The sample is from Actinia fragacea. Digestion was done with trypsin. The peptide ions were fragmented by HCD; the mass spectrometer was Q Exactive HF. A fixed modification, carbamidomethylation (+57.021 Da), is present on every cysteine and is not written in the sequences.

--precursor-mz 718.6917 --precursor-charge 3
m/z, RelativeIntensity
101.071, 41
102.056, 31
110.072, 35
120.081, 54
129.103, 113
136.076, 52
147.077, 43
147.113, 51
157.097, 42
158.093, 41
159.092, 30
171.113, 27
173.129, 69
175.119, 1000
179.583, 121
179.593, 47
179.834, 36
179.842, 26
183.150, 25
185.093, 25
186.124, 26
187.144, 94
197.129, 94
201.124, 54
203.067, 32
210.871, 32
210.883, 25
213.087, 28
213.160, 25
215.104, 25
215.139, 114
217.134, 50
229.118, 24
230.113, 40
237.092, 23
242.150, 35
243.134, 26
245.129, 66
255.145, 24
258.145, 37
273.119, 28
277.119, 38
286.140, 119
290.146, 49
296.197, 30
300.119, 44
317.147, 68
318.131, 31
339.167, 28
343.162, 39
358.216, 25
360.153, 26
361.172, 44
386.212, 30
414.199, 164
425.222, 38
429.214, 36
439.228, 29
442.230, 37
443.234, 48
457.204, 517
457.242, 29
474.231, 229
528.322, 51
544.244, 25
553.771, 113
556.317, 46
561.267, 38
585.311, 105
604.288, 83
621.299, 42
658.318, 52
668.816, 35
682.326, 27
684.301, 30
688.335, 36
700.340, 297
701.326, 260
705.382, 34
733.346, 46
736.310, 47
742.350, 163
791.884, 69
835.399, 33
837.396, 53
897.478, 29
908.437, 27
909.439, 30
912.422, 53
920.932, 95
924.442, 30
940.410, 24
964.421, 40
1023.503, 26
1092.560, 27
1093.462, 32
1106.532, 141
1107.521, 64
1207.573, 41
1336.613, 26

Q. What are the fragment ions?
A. 175.119: y1, 386.212: y3, 585.311: y6, 700.340: y7, 837.396: y8, 908.437: y9, 1106.532: y11, 553.771: y11^2+, 1207.573: y12, 604.288: y12^2+, 1336.613: y13, 668.816: y13^2+, 742.350: y14^2+, 791.884: y15^2+, 835.399: y16^2+, 920.932: y18^2+, 215.139: b2, 158.093: y1-17, 255.145: y2-17, 733.346: y14-18^2+, 912.422: y18-17^2+, 197.129: b2-18, 296.197: b3-18, 187.144: a2, 129.103: VG-28 internal, 157.097: VG internal, 173.129: TV-28 internal, 201.124: TV internal, 258.145: TVG internal, 277.119: FE internal, 102.056: E immonium, 110.072: H immonium, 120.081: F immonium, 909.439: y9 M+1

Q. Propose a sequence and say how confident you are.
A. ITVGNSVFETPTAHN(+0.98)GAANPR (firm, 99%)

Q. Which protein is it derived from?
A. Toll-interacting protein-like (LOC116294132, A0A6P8HR13, Actinia tenebrosa), residues 93 to 113.

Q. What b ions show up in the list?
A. b2.

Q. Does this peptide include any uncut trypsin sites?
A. Zero.